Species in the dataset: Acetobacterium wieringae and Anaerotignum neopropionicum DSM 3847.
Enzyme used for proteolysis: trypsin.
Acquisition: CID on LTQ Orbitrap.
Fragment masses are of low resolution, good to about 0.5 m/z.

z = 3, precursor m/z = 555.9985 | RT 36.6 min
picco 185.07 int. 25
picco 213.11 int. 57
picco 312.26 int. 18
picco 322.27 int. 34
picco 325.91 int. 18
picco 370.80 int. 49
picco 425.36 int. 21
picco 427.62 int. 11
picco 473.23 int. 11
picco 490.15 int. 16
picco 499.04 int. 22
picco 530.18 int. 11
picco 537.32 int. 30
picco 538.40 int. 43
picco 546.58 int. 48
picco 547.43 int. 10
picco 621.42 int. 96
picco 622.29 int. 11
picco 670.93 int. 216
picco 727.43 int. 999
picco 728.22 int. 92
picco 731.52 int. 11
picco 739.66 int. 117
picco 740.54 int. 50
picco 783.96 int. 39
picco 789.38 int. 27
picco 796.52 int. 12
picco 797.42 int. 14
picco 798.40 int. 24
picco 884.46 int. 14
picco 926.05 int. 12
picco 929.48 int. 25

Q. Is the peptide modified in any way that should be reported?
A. No, none to report.

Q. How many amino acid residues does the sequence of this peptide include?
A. Residue count: 16.

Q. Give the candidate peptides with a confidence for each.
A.
1) VLLVEDEKPLAAALGK (confidence 0.99)

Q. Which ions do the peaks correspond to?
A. 727.43 is y14++; 670.93 is y13++; 621.42 is y12++; 213.11 is b2; 370.80 is y8++; 783.96 is y15++; 322.27 is y7++; 185.07 is a2; 798.40 is b7; 425.36 is b4

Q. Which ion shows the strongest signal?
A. Ion: y14++. m/z: 727.43. Corresponds to the last 14 residues (LVEDEKPLAAALGK), charge 2+.

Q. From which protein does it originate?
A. Stage 0 sporulation protein A homolog (mprA_2, A0A1F2PH64, Acetobacterium wieringae), residues 3 to 18.